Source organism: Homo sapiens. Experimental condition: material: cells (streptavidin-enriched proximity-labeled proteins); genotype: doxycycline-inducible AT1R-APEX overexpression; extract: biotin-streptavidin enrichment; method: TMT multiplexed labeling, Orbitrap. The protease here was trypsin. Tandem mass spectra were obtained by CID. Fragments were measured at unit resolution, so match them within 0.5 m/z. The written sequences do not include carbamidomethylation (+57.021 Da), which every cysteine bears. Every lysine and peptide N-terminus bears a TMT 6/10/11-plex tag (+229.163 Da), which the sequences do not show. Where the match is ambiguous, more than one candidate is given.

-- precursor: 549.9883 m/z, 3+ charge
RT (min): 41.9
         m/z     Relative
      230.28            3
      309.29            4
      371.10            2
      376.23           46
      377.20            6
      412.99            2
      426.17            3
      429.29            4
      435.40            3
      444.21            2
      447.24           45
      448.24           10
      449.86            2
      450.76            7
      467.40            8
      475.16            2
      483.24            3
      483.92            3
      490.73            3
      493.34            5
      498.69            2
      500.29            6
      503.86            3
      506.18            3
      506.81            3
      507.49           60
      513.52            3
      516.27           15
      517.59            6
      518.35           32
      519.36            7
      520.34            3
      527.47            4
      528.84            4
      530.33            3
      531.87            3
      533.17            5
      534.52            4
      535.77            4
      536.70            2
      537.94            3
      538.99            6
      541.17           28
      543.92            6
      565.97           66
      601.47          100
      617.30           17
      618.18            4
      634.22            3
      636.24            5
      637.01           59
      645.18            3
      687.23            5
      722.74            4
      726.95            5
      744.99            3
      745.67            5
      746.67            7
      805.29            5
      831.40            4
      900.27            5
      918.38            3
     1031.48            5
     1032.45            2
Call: SAETLWNIQK
How sure: 75%
Precursor neutral mass: 1646.943 Da
What each peak is: 376.23 [y1], 377.20 [y1 isotope], 516.27 [b7^2+ or y6^2+], 565.97 [y7^2+], 617.30 [y3], 637.01 [b9^2+], 1031.48 [b7], 1032.45 [b7 isotope]